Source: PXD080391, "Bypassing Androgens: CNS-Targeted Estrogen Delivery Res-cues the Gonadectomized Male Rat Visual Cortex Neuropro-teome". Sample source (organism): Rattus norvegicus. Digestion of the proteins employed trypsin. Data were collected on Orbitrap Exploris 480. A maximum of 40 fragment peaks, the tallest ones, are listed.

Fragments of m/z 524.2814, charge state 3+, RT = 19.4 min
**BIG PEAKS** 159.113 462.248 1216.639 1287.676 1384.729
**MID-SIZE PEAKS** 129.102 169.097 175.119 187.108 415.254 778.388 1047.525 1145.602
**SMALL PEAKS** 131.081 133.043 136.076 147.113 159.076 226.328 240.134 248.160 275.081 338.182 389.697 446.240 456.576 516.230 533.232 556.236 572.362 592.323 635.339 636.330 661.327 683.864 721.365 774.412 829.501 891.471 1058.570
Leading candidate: SVPAASGGDKEAVARR
Conf.: 99%
Mods: none | Error: +0.0 ppm | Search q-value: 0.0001 | Precursor neutral mass: 1569.822 Da | Order not shown by the fragments: S1-V2, G7-D9, K10-E11, A12-R15
Identified fragments: [(175.119, "y1"), (572.362, "y5"), (829.501, "y7"), (415.254, "y7 2+"), (1058.570, "y10"), (1145.602, "y11"), (1216.639, "y12"), (1287.676, "y13"), (1384.729, "y14"), (462.248, "y14 3+"), (187.108, "b2"), (635.339, "y13-H2O 2+"), (683.864, "y14-H2O 2+"), (169.097, "b2-H2O"), (159.113, "a2"), (240.134, "PAA internal")]
Further peaks fit a co-eluting peptide: SAIGEGMTRK, charge 2, m/z 525.27; its peaks: y1 147.113, b2 159.076, y5 592.323, y6 721.365, y7 778.388, y8 891.471